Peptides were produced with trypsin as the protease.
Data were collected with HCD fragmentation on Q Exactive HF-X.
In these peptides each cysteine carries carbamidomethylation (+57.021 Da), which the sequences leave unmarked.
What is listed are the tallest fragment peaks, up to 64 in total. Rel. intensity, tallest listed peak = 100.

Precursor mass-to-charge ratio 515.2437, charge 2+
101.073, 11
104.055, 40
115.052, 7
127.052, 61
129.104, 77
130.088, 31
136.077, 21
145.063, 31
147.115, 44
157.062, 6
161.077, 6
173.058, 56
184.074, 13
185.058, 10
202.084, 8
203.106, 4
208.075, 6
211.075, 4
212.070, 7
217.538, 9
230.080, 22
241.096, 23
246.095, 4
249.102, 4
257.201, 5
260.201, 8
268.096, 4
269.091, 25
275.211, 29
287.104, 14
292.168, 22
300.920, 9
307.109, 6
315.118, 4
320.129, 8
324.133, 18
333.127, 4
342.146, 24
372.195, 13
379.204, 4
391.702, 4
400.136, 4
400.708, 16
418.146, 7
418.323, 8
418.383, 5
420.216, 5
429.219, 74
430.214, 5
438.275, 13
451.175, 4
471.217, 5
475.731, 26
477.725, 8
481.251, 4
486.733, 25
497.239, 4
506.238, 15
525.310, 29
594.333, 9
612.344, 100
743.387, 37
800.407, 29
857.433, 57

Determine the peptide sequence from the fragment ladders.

The precursor has m/z 515.2437 and charge 2+, which gives a neutral mass of 1028.473 Da.

In the y series, reading runs from the C-terminus and begins at water plus a proton (19.018):
y1 147.115: +128.097 = K
y2 275.211: +128.096 = K
y3 438.275: +163.064 = Y
y4 525.310: +87.035 = S
y5 612.344: +87.034 = S
y6 743.387: +131.043 = M
y7 800.407: +57.020 = G
y8 857.433: +57.026 = G
Spacing between the final y ion and MH+: 172.05 = maybe D + G; order not shown

From the N-terminus, the b series, with one proton (1.007) as its origin:
b2 173.058: +172.051 = maybe D + G; order not shown
b3 230.080: +57.022 = G
b4 287.104: +57.024 = G
b5 418.146: +131.042 = M

Reading, N- to C-terminus: <gap 172.051>GGMSSYKK (unresolved stretches are given as masses).

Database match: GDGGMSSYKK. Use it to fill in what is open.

172.051: GD, 172.048 by calculation
The whole peptide comes to 1028.460 Da, against 1028.473 measured.

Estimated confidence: 0.99
Labelled peaks: y(5) 612.34; y(1)-H2O 129.10; y(8)++ 429.22; y(8) 857.43; b(2) 173.06; y(1) 147.12; Imm-M 104.06; y(6) 743.39; y(1)-NH3 130.09; a(2) 145.06; y(4) 525.31; y(2) 275.21; y(7) 800.41; b(4)-H2O 269.09; y(9)++ 486.73; b(3) 230.08; internal-YK 292.17; Imm-Y 136.08; y(7)++ 400.71; parent-H2O++ 506.24; b(4) 287.10; y(6)++ 372.20; y(3) 438.28; y(5)-H2O 594.33; a(3) 202.08; y(9)-H2O++ 477.73; b(3)-H2O 212.07; internal-GG 115.05; b(5) 418.15; y(2)-H2O 257.20; y(8)-H2O++ 420.22; internal-GGM 246.10; b(5)-H2O 400.14; internal-GGMS 333.13; internal-SYK 379.20; y(7)-H2O++ 391.70